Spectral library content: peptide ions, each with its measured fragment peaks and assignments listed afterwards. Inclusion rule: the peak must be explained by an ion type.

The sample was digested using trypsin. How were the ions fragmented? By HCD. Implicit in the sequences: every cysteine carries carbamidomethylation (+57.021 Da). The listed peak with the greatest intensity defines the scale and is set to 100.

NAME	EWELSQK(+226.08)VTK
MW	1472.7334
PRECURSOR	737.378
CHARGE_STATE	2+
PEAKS
1. 159.093 / 8.79 [immonium W]
2. 173.129 / 5.90 [internal LS-CO]
3. 201.124 / 6.17 [internal LS]
4. 215.140 / 21.03 [internal EL-CO]
5. 243.136 / 5.54 [internal EL]
6. 248.161 / 25.93 [y2]
7. 288.135 / 38.79 [a2]
8. 298.120 / 77.59 [b2-H2O]
9. 316.129 / 21.98 [b2]
10. 347.231 / 14.07 [y3]
11. 427.162 / 38.31 [b3-H2O]
12. 445.173 / 13.93 [b3]
13. 540.243 / 5.89 [b4-H2O]
14. 570.270 / 20.81 [internal SQK(+226.08)]
15. 627.281 / 5.76 [b5-H2O]
16. 664.340 / 7.84 [y9-NH3²⁺]
17. 669.341 / 9.27 [internal SQK(+226.08)V]
18. 701.402 / 28.00 [y4]
19. 812.431 / 13.73 [y5-NH3]
20. 829.464 / 20.76 [y5]
21. 899.469 / 5.41 [y6-NH3]
22. 916.493 / 100.00 [y6]
23. 1029.578 / 62.06 [y7]
24. 1109.511 / 5.79 [b7-H2O]
25. 1140.606 / 7.94 [y8-H2O]
26. 1158.621 / 49.78 [y8]
P(correct): 90%

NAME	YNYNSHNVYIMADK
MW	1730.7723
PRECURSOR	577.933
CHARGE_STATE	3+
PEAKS
1. 244.130 / 15.72 [y2-H2O]
2. 250.119 / 43.03 [a2]
3. 261.087 / 30.80 [b2-NH3]
4. 262.141 / 81.80 [y2]
5. 278.114 / 81.03 [b2]
6. 318.112 / 13.22 [internal MAD]
7. 333.177 / 55.03 [y3]
8. 339.142 / 13.96 [internal NSH]
9. 464.216 / 100.00 [y4]
10. 490.271 / 12.74 [internal NVYI]
11. 545.777 / 24.83 [y9²⁺]
12. 646.315 / 30.36 [y11²⁺]
13. 727.849 / 31.18 [y12²⁺]
14. 740.369 / 49.95 [y6]
15. 776.356 / 27.90 [y13-NH3²⁺]
16. 784.860 / 19.49 [y13²⁺]
17. 839.434 / 26.77 [y7]
18. 953.485 / 45.93 [y8]
19. 975.399 / 25.02 [b8-NH3]
20. 992.439 / 23.81 [b8]
21. 1090.535 / 15.79 [y9]
P(correct): 99%

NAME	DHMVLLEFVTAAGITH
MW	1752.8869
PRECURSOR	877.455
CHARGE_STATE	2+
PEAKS
1. 156.077 / 48.10 [y1]
2. 199.181 / 6.21 [internal LL-CO]
3. 201.122 / 5.87 [internal VT]
4. 225.100 / 11.04 [a2]
5. 227.176 / 9.81 [internal LL]
6. 235.083 / 5.50 [b2-H2O]
7. 239.114 / 7.94 [y2-H2O]
8. 253.093 / 100.00 [b2]
9. 257.125 / 40.08 [y2]
10. 269.109 / 4.97 [internal HM]
11. 366.125 / 8.17 [b3-H2O]
12. 384.134 / 94.10 [b3]
13. 427.230 / 16.29 [y4]
14. 455.208 / 5.35 [a4]
15. 483.202 / 51.61 [b4]
16. 498.267 / 16.58 [y5]
17. 568.290 / 5.25 [a5]
18. 569.305 / 7.52 [y6]
19. 596.292 / 28.14 [b5]
20. 670.354 / 14.75 [y7]
21. 709.373 / 16.74 [b6]
22. 769.425 / 8.98 [y8]
23. 838.409 / 16.20 [b7]
24. 916.493 / 13.33 [y9]
25. 1045.530 / 19.07 [y10]
26. 1158.608 / 14.35 [y11]
27. 1271.698 / 17.79 [y12]
28. 1370.760 / 7.84 [y13]
P(correct): 99%